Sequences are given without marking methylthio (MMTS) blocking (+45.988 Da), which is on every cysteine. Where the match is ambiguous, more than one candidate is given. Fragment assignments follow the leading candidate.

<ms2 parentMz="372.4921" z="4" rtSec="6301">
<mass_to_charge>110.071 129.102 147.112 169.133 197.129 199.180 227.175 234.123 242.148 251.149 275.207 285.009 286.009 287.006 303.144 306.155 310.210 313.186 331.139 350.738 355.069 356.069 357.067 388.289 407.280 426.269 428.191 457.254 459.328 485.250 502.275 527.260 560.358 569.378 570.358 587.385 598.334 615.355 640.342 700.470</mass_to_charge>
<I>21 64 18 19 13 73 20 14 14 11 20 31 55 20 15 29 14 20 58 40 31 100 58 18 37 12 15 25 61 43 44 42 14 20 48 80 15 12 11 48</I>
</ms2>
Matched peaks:
110.071,Imm-H
129.102,y1-H2O+
147.112,y1+
275.207,y2+
310.210,PVI internal
313.186,IQA internal
350.738,y6++
388.289,y3+
407.280,y7++
426.269,IIQA internal
459.328,y4+
570.358,y5-NH3+
587.385,y5+
700.470,y6+
Proposed peptide: NIHPVIIIQALKK
Match confidence: almost certain
Mods: none
Formula: C70H123N19O16
Intensity explained: 39%
Backbone bonds with an ion: 7 of 12
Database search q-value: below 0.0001
Organism: Saccharomyces cerevisiae
Precursor neutral mass: 1485.939 Da
Order not fixed by the main ion series: N1-I6

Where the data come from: The origin of the sample is Saccharomyces cerevisiae. Sample details: material: whole cell lysate, affinity pulldown eluate; medium: YPD; time: mid-exponential phase. The protease used was trypsin. Measured on Q Exactive.